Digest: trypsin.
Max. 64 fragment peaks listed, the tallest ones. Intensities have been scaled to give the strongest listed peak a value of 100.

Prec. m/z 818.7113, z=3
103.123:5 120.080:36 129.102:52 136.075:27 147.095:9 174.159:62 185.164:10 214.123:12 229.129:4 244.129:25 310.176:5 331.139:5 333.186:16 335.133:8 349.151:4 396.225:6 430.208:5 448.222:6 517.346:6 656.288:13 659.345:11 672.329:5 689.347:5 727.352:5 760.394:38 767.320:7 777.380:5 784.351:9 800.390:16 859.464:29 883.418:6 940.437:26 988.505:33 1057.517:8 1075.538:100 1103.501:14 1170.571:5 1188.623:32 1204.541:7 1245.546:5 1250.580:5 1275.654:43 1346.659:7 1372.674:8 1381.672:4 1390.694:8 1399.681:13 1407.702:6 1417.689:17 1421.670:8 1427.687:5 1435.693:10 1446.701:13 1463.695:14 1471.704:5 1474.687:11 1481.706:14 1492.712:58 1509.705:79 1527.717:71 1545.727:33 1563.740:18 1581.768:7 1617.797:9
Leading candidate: NGYLQLNNSEAFYGVQSGSDYK (90%)
Modified residues: none
Chemical formula: C108H156N28O38
Precursor mass error: -0.6 ppm
Cleavages seen: 9 of 21
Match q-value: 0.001
Precursor neutral mass: 2453.112 Da
Stretches of unproven order: N1-Y3, Q5-A11, S17-D20, Y21-K22
Marked peaks: 310.176 [y2 +YK], 656.288 [y6], 784.351 [y7 +Q], 883.418 [y8 +V], 940.437 [y9 +G], 1103.501 [y10 +Y], 1250.580 [y11 +F], 335.133 [b3 +NGY], 448.222 [b4 +L], 1204.541 [b11], 129.102 [y1-H2O], 767.320 [y7-NH3], 430.208 [b4-H2O], 672.329 [b6-NH3], 120.080 [imm(F)], 136.075 [imm(Y)]